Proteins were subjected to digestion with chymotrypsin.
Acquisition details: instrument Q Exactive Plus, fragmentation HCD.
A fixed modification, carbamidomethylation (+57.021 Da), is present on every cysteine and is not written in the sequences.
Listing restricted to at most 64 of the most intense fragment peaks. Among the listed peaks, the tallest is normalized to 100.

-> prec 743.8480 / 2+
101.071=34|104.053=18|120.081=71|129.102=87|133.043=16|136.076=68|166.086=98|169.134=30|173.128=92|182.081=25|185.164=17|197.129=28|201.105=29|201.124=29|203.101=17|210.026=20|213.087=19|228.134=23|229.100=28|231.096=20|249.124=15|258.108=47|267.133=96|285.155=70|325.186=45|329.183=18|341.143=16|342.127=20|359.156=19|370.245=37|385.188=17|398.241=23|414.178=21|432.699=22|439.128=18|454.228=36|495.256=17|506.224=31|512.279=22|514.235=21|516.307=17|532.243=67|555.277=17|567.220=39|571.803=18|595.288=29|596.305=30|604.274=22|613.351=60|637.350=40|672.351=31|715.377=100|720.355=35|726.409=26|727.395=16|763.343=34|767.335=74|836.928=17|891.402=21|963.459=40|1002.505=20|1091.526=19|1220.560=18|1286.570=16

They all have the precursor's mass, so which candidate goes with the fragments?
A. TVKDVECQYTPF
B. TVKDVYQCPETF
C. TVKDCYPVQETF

Option C.

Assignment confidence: high
Peak labels: {"101.07": "Q immonium", "120.08": "F immonium", "133.04": "C(cam) immonium", "136.08": "Y immonium", "166.09": "y1", "173.13": "a2", "201.12": "b2", "249.12": "y2-H2O", "267.13": "y2", "325.19": "internal-PVQ", "341.14": "internal-QET-H2O", "359.16": "internal-QET", "432.70": "b7(2+)", "439.13": "internal-DCY", "454.23": "internal-PVQE", "506.22": "y4-H2O", "555.28": "internal-PVQET", "567.22": "internal-KDCY", "604.27": "b5", "720.36": "y6", "767.34": "b6", "963.46": "b8", "1091.53": "b9", "1220.56": "b10", "1286.57": "y10"}